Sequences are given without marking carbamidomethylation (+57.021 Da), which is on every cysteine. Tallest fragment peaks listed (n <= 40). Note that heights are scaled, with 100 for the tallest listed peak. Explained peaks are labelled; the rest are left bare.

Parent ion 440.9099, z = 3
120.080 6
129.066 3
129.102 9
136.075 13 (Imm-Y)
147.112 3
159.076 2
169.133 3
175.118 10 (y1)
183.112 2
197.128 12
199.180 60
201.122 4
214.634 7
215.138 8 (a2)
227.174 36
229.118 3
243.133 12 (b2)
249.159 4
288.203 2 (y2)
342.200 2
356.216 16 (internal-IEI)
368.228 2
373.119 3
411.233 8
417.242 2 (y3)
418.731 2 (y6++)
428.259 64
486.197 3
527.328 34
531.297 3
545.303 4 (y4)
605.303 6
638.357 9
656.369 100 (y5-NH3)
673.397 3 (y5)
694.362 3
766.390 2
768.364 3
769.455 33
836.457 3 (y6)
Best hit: EIEIYKQELR (prob. 99%)
Modifications: none
Calculated mass: 1319.7085 Da
Error: -0.5 ppm
Bonds covered: 7 of 9
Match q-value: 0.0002
Order taken from the database: E1-I2, E3-I4

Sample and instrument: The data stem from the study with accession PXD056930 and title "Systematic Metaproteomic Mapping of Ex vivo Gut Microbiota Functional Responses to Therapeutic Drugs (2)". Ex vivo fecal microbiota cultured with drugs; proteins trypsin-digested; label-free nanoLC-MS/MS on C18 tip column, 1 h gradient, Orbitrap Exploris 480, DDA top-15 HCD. Sample conditions: organism: human gut metagenome; material: feces (ex vivo cultured gut microbiota). The peptides come from proteins digested with trypsin. MS2 spectra: HCD, acquired on Orbitrap Exploris 480.